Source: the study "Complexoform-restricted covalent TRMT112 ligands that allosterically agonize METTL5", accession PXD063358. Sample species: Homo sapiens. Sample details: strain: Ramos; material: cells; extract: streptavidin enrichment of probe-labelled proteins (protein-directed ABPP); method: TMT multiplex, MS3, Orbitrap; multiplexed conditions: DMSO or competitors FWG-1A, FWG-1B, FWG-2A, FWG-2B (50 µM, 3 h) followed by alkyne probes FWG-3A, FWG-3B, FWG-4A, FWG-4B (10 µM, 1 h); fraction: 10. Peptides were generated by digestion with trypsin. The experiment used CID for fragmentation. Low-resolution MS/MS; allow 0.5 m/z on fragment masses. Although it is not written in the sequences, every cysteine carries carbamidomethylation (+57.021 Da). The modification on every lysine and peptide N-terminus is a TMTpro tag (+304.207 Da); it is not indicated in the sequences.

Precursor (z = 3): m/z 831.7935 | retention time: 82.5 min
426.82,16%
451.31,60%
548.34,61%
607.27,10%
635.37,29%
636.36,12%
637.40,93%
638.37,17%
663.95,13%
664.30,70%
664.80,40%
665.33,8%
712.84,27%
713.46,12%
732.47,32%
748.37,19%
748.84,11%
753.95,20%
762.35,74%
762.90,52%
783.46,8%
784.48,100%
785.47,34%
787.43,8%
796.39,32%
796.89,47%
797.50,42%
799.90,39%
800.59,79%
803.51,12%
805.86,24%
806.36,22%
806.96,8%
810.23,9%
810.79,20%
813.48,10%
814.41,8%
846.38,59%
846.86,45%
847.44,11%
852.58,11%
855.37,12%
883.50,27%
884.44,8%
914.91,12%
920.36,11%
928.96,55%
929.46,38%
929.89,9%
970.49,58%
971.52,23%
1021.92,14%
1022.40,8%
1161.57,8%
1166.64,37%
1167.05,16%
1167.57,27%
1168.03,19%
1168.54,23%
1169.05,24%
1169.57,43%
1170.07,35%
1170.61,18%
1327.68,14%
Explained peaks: y1 +K = 451.31; y2 +W = 637.40; y3 +F = 784.48; y4 +V = 883.50; y5 +S = 970.49; y7 +PV = 1166.64; b2 +KD = 852.58; b2++ = 426.82; b5++ +CSN = 607.27; b6 +N = 1327.68; b6++ = 664.30; b7++ +P = 712.84; b8++ +V = 762.35; b9++ +S = 805.86; b10++ +V = 855.37; b11++ +F = 928.96; b12++ +W = 1021.92; y2 isotope = 638.37; y3 isotope = 785.47; y4 isotope = 884.44; y5 isotope = 971.52
Peptide candidates:
#1 KDCSNNPVSVFWK | firm
PTMs: only the fixed ones | Calculated mass: 2492.3668 Da | Precursor mass error: -3.2 ppm | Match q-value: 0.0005 | Protein's organism: Homo sapiens | Neutral mass: 2492.359 Da